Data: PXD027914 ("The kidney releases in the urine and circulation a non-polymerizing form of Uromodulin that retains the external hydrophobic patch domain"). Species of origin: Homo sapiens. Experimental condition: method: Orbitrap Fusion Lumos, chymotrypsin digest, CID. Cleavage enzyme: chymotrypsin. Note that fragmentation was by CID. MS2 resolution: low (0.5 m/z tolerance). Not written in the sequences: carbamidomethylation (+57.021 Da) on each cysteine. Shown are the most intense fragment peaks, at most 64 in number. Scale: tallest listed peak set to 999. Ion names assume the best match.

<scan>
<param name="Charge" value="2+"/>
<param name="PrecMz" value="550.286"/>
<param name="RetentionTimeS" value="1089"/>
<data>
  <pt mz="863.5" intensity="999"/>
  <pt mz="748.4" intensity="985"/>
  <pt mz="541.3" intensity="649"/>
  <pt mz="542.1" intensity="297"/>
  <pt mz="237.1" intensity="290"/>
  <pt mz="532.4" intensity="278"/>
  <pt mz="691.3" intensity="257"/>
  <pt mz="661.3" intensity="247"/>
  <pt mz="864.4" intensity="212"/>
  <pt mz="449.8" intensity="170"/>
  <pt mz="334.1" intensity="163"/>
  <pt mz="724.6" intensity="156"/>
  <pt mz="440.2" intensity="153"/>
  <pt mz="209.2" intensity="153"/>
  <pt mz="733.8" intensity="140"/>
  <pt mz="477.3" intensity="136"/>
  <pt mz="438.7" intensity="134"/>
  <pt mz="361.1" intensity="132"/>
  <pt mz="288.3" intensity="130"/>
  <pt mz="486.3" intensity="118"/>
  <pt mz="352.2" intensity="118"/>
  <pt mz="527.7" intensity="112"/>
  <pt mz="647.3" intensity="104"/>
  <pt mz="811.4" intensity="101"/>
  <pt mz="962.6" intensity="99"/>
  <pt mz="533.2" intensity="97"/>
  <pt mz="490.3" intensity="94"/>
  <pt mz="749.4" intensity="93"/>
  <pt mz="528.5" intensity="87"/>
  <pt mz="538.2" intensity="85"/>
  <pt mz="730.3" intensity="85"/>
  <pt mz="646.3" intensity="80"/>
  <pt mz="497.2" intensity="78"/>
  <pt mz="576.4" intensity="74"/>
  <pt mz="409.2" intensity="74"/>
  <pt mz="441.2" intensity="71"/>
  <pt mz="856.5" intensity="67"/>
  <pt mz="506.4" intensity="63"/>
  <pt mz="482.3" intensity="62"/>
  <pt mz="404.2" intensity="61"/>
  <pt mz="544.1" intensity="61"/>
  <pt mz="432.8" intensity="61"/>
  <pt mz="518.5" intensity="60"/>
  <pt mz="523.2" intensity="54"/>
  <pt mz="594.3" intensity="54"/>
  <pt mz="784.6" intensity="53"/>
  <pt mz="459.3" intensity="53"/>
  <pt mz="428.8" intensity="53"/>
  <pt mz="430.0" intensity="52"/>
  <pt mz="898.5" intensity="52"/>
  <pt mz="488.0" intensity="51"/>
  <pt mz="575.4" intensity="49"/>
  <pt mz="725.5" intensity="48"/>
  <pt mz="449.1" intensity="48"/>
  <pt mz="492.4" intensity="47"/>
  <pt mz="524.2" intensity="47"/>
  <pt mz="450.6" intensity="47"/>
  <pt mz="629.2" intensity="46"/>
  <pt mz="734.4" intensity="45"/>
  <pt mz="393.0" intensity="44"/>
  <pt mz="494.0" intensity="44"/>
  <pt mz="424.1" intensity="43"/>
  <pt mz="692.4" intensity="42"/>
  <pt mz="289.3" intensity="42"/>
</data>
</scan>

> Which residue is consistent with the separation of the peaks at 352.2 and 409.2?
Measured gap 57.0 versus residue mass 57.0: a match to glycine (G).

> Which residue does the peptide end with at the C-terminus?
Q (glutamine).

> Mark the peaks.
497.2	y4+
594.3	y5+
691.3	y6+
748.4	y7+
863.5	y8+
962.6	y9+
237.1	b2+
352.2	b3+
409.2	b4+
506.4	b5+
856.5	b8+
477.3	b9++
576.4	y5-H2O+
334.1	b3-H2O+
209.2	a2+
575.4	a6+
541.3	parent-H2O++
692.4	y6+ isotope
749.4	y7+ isotope
864.4	y8+ isotope

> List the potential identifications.
1. HVDGPPPRPQ: 99%

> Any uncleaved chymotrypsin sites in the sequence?
Missed sites: 0.